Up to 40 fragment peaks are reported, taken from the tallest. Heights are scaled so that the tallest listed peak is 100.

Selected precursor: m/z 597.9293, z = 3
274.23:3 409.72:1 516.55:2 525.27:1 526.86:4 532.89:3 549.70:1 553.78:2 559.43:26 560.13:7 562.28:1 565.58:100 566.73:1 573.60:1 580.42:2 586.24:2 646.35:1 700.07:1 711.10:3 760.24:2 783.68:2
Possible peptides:
  KS(+79.97)AS(+79.97)FHTLDELEVR [favoured]
  KS(+79.97)ASFHT(+79.97)LDELEVR [outside chance]
  KSAS(+79.97)FHT(+79.97)LDELEVR [outside chance]
The doubt is over which residue is modified.
Observed mass: 1790.766 Da
Assigned peaks, taking the likeliest candidate:
y2	274.23
precursor-98(3+)	565.58
b12-98(2+)	711.10
y13-98(2+)	783.68

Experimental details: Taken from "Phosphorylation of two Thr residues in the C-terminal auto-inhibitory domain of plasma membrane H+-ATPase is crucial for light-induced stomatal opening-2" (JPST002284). The biological material was derived from Arabidopsis thaliana. Recorded for this sample: material: guard cell protoplasts; extract: phosphopeptide enrichment (HAMMOC titania). Proteolysis: trypsin. Run on LTQ Orbitrap. Expect fragment mass errors of up to 0.5 m/z.